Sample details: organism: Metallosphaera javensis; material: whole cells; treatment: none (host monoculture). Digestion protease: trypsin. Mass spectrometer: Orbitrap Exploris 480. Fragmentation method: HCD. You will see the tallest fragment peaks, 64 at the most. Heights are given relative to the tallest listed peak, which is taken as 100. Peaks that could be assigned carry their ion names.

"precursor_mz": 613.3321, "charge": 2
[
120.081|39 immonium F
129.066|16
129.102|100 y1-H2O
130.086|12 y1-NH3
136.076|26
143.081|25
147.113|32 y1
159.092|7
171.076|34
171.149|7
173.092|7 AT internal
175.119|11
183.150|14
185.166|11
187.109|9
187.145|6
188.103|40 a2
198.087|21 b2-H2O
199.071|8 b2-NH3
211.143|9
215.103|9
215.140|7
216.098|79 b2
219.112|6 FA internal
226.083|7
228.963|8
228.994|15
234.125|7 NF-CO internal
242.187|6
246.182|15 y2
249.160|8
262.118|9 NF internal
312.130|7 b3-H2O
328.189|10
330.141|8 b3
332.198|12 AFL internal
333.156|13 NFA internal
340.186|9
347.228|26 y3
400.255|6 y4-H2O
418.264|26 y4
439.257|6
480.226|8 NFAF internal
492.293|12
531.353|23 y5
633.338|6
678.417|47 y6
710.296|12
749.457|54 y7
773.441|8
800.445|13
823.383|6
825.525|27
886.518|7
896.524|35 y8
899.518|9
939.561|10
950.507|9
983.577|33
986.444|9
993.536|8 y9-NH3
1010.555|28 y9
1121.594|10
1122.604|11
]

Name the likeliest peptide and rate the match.
NTNFAFLATVK
Probability: 99%

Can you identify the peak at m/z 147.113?
That's y1 at m/z 147.113, in other words the last residue (K), charge 1+.

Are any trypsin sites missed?
No.